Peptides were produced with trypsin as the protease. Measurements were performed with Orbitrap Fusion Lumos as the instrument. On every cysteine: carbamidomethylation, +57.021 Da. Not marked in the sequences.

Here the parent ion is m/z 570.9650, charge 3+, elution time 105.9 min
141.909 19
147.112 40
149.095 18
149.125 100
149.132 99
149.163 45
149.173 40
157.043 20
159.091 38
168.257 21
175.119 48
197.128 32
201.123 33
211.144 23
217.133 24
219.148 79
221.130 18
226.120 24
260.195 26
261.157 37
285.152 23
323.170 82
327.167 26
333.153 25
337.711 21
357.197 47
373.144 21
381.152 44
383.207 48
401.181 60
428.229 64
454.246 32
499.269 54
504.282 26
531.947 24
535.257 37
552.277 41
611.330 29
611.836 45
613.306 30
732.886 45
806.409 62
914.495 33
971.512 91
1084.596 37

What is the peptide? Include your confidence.
#1 VFDQHLGPWLEELK (prob. 99%)

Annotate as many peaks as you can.
- y1 +K, 147.112
- y2 +L, 260.195
- y7, 914.495
- y8 +G, 971.512
- y9 +L, 1084.596
- y10++ +H, 611.330
- y13++ +FDQ, 806.409
- a2, 219.148
- internal DQH, 381.152
- internal LGPW, 454.246
- Imm-W, 159.091

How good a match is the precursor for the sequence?
m/z (calc) = 570.9665; error = -2.6 ppm.

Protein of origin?
3 beta-hydroxysteroid dehydrogenase type 7 (HSD3B7, Q9H2F3), residues 41 to 54.

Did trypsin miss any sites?
Zero missed sites.

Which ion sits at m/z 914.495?
At m/z 914.495 the ion is y7, which denotes the last 7 residues (PWLEELK), charge 1+.